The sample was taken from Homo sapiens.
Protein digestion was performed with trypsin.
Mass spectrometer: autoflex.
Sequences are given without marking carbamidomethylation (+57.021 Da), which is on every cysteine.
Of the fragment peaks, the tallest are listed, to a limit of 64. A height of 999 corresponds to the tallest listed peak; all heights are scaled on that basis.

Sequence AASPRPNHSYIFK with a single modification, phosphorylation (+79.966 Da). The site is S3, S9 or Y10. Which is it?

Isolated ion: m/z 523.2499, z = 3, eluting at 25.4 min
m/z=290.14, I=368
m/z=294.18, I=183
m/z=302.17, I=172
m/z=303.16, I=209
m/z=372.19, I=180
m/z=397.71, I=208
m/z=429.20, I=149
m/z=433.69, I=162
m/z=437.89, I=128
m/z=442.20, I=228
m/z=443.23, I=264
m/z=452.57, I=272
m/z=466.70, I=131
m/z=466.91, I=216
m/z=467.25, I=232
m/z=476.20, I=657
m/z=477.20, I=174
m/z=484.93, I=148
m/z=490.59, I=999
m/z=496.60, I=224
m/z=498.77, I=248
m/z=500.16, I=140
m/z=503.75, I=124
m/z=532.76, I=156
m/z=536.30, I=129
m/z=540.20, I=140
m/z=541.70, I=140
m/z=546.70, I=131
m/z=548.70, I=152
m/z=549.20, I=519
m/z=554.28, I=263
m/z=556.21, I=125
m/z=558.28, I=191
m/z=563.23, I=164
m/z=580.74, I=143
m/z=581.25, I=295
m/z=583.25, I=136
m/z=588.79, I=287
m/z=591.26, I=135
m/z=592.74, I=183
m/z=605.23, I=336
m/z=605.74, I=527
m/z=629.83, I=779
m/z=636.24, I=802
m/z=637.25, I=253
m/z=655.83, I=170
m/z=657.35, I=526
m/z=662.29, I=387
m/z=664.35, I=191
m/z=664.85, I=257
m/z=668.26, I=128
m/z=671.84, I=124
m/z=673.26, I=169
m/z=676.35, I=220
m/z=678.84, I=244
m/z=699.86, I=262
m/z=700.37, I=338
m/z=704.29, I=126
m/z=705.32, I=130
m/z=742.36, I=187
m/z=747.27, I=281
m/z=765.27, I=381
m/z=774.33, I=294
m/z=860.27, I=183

The assignment to S3 agrees with y10++ at 629.83, y5 at 657.35 and b7 at 774.33, while the assignment to S9 does not. The observation of y10++ at 629.83, y5 at 657.35 and b7 at 774.33 is consistent with S3 and inconsistent with Y10. Modified at S3: AAS(ph)PRPNHSYIFK.

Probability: 99%
Labelled peaks: 294.18 -> y2 | 397.71 -> y6++ | 490.59 -> parent-H3PO4+++ | 563.23 -> b5 | 581.25 -> b10++ | 588.79 -> b11-H3PO4++ | 629.83 -> y10++ | 657.35 -> y5 | 664.35 -> y11-H3PO4++ | 664.85 -> y11-H3PO4++ isotope | 676.35 -> b7-H3PO4 | 699.86 -> y12-H3PO4++ | 700.37 -> y12-H3PO4++ isotope | 774.33 -> b7